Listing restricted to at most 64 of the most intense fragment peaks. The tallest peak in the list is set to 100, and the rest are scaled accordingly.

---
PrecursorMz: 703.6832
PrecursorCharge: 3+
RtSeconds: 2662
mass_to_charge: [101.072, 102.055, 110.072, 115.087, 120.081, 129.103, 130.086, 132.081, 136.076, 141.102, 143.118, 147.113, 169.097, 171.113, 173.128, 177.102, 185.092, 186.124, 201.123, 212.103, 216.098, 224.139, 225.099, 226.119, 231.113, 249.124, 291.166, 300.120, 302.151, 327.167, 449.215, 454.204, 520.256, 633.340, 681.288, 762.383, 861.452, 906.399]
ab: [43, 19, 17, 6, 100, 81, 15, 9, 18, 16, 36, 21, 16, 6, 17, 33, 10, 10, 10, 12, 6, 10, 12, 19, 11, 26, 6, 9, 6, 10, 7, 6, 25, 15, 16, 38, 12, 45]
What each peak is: 120.08: imm F, 129.10: y1-H2O, 906.40: y8, 101.07: imm Q, 762.38: b6, 177.10: a1, 520.26: b4, 147.11: y1, 102.06: imm E, 226.12: PQ internal, 681.29: y6, 633.34: b5, 130.09: y1-NH3, 861.45: b7, 327.17: PQT internal, 449.22: b3, 302.15: b2, 291.17: y3
Top hit: [+57.0215]-FPFALEVQTLPQTC[+57.0215]EGSK
Posterior probability: 0.75
Measured neutral mass: 2108.028 Da

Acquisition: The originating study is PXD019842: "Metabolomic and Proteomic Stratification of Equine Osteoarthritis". organism=Equus caballus. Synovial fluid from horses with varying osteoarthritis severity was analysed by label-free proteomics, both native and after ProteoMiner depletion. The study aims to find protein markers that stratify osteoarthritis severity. Conditions of this sample: material: synovial fluid; extract: native (no depletion). Enzyme: trypsin. The peptides were measured on Q Exactive.